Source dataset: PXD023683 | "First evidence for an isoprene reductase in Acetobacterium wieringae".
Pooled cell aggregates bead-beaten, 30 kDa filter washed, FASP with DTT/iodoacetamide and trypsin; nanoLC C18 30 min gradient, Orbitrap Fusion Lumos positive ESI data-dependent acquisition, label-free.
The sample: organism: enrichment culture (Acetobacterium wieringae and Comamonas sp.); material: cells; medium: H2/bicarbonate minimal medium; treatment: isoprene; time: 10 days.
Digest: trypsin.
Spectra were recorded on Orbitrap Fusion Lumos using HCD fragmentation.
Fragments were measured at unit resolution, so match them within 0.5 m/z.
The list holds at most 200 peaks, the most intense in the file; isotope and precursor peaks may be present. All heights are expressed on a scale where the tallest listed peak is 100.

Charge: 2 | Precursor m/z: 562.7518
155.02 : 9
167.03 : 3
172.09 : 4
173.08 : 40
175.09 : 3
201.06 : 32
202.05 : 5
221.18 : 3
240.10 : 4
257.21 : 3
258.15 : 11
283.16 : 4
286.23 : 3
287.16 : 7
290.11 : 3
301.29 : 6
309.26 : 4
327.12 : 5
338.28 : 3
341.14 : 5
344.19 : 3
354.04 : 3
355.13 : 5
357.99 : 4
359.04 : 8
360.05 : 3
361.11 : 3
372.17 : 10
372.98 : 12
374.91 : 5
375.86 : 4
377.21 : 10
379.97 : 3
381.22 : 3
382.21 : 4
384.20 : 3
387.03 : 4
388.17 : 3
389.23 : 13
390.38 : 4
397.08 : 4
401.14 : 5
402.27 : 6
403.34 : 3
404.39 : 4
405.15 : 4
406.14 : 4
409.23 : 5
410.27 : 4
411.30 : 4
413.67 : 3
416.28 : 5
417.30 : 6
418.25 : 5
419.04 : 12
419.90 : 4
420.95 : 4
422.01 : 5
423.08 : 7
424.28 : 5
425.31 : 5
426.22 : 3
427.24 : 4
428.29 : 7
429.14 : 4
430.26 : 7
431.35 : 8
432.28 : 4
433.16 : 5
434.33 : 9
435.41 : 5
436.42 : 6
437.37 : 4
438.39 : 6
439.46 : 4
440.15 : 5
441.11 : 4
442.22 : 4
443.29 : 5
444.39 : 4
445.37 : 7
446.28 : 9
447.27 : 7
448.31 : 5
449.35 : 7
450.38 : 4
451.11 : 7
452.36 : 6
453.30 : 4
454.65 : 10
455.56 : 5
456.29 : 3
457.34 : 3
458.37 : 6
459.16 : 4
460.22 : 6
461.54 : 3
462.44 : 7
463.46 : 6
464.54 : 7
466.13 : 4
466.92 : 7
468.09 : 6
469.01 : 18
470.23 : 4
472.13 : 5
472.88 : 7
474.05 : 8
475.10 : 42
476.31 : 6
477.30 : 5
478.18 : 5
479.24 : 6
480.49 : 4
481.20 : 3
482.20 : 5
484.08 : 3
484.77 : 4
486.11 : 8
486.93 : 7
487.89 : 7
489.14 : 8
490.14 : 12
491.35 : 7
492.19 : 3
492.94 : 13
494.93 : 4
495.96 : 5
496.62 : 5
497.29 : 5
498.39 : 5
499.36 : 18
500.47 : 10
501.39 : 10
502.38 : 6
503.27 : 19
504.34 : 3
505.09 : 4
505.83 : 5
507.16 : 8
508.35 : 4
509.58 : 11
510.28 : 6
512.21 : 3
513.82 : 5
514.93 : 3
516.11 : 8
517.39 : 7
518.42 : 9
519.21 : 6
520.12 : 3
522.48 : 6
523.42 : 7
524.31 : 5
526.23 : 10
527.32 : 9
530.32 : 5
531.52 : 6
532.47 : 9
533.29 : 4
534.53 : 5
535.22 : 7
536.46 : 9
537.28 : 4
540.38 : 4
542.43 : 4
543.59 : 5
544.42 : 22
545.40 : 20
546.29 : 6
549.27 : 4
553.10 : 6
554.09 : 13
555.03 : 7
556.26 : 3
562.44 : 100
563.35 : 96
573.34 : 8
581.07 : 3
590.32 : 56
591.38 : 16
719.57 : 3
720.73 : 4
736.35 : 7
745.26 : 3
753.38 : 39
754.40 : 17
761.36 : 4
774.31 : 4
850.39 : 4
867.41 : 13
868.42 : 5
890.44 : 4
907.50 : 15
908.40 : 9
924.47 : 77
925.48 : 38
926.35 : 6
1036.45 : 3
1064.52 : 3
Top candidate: AEGNYSNNQK
Certainty: secure
PTMs: none; Chemical formula: C45H69N15O19; Precursor mass error: -0.3 ppm; Share of listed intensity explained: 26%; Bonds covered: 6 of 9; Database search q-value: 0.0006; Order not shown by the fragments: A1-E2, N8-K10
Fragment ions: a2 173.08 | b2 201.06 | b3-H2O 240.10 | b3 258.15 | a4 344.19 | b4-NH3 355.13 | b4 372.17 | y6++ 377.21 | y3 389.23 | y3 M+1 390.38 | y7++ 434.33 | y4 503.27 | y4 M+1 504.34 | b5 535.22 | y5 590.32 | y5 M+1 591.38 | b7 736.35 | y6 753.38 | y6 M+1 754.40 | y7 867.41 | y7 M+1 868.42 | y8 924.47 | y8 M+1 925.48